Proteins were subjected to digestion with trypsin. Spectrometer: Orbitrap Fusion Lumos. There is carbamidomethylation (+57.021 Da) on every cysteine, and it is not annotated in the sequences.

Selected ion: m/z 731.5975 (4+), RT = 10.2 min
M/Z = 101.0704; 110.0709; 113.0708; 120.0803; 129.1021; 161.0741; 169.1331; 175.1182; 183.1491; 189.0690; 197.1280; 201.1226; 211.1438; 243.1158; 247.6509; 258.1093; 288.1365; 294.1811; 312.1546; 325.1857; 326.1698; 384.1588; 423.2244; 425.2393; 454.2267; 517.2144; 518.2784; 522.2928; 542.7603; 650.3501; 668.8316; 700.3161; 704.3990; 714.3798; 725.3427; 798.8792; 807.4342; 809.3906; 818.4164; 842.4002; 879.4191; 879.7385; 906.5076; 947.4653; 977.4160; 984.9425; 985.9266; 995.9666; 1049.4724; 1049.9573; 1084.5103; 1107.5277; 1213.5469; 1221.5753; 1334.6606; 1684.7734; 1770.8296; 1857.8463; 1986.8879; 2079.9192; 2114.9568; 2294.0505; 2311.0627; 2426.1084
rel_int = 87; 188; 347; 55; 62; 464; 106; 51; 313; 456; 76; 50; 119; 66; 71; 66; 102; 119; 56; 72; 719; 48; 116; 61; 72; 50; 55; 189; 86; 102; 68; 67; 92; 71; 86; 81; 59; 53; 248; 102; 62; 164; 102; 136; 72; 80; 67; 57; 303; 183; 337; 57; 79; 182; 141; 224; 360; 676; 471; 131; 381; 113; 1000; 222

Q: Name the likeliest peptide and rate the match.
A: GMVPLDPVQESSSFDLHHEATQSHFK (confident, 99%)

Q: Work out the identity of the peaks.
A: 294.1811 y2, 518.2784 y4, 818.4164 y7, 947.4653 y8, 1084.5103 y9, 542.7603 y9^2+, 1221.5753 y10, 1334.6606 y11, 725.3427 y12^2+, 798.8792 y13^2+, 842.4002 y14^2+, 1770.8296 y15, 1857.8463 y16, 1986.8879 y17, 2114.9568 y18, 1107.5277 y19^2+, 2311.0627 y20, 2426.1084 y21, 1213.5469 y21^2+, 879.4191 y23^3+, 189.0690 b2, 288.1365 b3, 129.1021 y1-H2O, 984.9425 y17-H2O^2+, 1049.4724 y18-NH3^2+, 2294.0505 y20-NH3, 1684.7734 b16-H2O, 161.0741 a2, 169.1331 internal VP-CO, 183.1491 internal PL-CO, 197.1280 internal VP, 211.1438 internal PL, 258.1093 internal QE, 312.1546 internal DPV, 325.1857 internal PVQ, 326.1698 internal PLD, 423.2244 internal PLDP, 425.2393 internal VPLD, 454.2267 internal PVQE, 522.2928 internal PLDPV, 650.3501 internal PLDPVQ, 101.0704 imm. Q, 110.0709 imm. H, 120.0803 imm. F

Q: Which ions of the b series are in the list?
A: b2 and b3.

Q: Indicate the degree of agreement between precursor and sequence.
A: The calculated m/z equals 731.5974; accordingly, the error equals +0.1 ppm.

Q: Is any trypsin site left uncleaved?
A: No missed cleavages.

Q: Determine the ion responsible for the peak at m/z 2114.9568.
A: The ion observed at m/z 2114.9568 is y18. It represents the last 18 residues (QESSSFDLHHEATQSHFK), charge 1+.